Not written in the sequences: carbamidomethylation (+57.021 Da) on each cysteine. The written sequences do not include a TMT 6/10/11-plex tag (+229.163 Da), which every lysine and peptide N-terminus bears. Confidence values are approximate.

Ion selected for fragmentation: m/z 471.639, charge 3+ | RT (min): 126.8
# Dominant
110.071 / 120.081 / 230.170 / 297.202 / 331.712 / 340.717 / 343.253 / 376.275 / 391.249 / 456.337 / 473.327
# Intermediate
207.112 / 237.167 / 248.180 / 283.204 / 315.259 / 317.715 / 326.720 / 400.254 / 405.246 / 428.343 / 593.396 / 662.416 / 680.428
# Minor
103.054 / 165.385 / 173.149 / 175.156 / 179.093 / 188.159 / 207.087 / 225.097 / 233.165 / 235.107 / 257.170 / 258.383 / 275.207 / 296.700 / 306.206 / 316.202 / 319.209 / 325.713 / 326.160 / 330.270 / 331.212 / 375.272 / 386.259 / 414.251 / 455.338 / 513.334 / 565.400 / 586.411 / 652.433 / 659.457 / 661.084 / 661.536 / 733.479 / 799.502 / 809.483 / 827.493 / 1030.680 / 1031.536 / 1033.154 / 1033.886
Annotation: 376.275 is y1; 473.327 is y2; 237.167 is y2^2; 586.411 is y3; 733.479 is y4; 343.253 is b1; 456.337 is b2; 593.396 is b3; 297.202 is b3^2; 680.428 is b4; 340.717 is b4^2; 827.493 is b5; 414.251 is b5^2; 662.416 is b4-H2O; 331.712 is b4-H2O^2; 809.483 is b5-H2O; 405.246 is b5-H2O^2; 315.259 is a1; 428.343 is a2; 565.400 is a3; 652.433 is a4; 799.502 is a5; 207.087 is int(HS-H2O); 207.112 is int(SF-CO); 225.097 is int(HS); 235.107 is int(SF); 110.071 is imm H; 120.081 is imm F; 230.170 is tag ion
Proposed peptide: LLHSFLPK, probability 0.99
Chemical formula: C63[13C]8H115N13[15N]2O14
Monoisotopic mass: 1411.8957 Da
Intensity explained: 82%
Observed mass: 1411.895 Da

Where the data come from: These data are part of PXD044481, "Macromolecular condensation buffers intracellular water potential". Sample source (organism): Mus musculus. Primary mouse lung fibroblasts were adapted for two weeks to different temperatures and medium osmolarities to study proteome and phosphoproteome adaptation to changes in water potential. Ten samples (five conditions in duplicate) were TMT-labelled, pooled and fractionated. Sample conditions: material: primary lung fibroblasts; tmt channels: control, hypoosmotic, hyperosmotic, low temperature, high temperature (duplicates) mixed in one run. The proteins were cleaved with trypsin. Fragment spectra were generated by HCD and measured on Q Exactive.